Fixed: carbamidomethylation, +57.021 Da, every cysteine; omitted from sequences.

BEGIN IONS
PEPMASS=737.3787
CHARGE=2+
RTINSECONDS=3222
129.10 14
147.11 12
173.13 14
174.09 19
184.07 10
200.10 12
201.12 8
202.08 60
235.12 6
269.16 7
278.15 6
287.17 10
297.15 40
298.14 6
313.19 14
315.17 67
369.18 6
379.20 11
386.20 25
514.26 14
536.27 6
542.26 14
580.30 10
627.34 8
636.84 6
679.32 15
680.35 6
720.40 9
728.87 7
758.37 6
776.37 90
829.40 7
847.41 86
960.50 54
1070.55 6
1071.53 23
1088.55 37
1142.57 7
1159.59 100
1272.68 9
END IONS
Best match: NSIAQIAPHYTMK
Certainty: confident
PTMs: none
Molecular formula: C65H104N18O19S
Error: -1.2 ppm
Cleavages seen: 11 of 12
Peak annotations: {"y10": 1159.59, "y6": 776.37, "y7": 847.41, "b3": 315.17, "b2": 202.08, "y8": 960.50, "b3-H2O": 297.15, "y9": 1088.55, "b4": 386.20, "y9-NH3": 1071.53, "a2": 174.09, "y5": 679.32, "int. SI-CO": 173.13, "y4": 542.26, "int. IAQ": 313.19, "y1-H2O": 129.10, "b5": 514.26, "int. AQ": 200.10, "y1": 147.11, "y3": 379.20, "y10 2+": 580.30, "b2-H2O": 184.07, "a3": 287.17, "y11": 1272.68, "int. SI": 201.12, "b6": 627.34, "precursor-NH3 2+": 728.87, "y10-NH3": 1142.57, "y7-H2O": 829.40, "y9-NH3 2+": 536.27, "b4-NH3": 369.18, "y2": 278.15, "y11 2+": 636.84, "b3-NH3": 298.14, "y9-H2O": 1070.55, "y6-H2O": 758.37, "int. PH": 235.12}

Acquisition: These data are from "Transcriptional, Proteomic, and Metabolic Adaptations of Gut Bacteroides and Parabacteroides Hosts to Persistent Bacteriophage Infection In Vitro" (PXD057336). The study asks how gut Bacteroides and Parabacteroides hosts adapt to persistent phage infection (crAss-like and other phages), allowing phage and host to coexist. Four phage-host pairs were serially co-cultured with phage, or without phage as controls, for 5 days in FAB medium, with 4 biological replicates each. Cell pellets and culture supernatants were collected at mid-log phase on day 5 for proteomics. Proteolysis was carried out with trypsin. Recorded with HCD fragmentation (instrument: Orbitrap Exploris 480).